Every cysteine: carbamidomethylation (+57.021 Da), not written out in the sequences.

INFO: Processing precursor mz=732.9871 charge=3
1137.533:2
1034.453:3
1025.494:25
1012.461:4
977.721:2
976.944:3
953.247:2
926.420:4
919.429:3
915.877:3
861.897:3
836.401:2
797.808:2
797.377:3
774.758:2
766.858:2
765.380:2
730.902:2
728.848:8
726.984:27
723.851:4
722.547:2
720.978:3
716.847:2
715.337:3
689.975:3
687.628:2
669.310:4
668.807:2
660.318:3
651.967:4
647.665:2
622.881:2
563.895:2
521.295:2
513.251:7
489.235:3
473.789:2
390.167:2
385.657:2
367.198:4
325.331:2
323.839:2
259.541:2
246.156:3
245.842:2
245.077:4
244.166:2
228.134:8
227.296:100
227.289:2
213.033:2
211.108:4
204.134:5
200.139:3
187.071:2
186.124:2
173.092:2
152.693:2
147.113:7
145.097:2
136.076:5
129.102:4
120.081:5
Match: EDTEEHHLRDYFEEYGK
Match confidence: secure
Molecular formula: C96H133N25O35 | Intensity explained: 28% | Bond coverage: 10 of 16 | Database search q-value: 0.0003 | Protein match: Heterogeneous nuclear ribonucleoproteins A2/B1 (HNRNPA2B1, P22626) | Residues: 121-137 | Measured neutral mass: 2195.939 Da
Ions assigned:
  147.113 y1
  204.134 y2
  367.198 y3
  660.318 y10++
  728.848 y11++
  797.377 y12++
  861.897 y13++
  926.420 y14++
  976.944 y15++
  1034.453 y16++
  689.975 y16+++
  245.077 b2
  915.877 b14++
  129.102 y1-H2O
  186.124 y2-H2O
  726.984 precursor-H2O+++
  120.081 imm F
  136.076 imm Y

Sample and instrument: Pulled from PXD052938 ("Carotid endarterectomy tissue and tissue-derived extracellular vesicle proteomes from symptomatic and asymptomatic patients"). Species: Homo sapiens. The protease here was trypsin. For these measurements the instrument was Orbitrap Exploris 480 and fragmentation was done by HCD.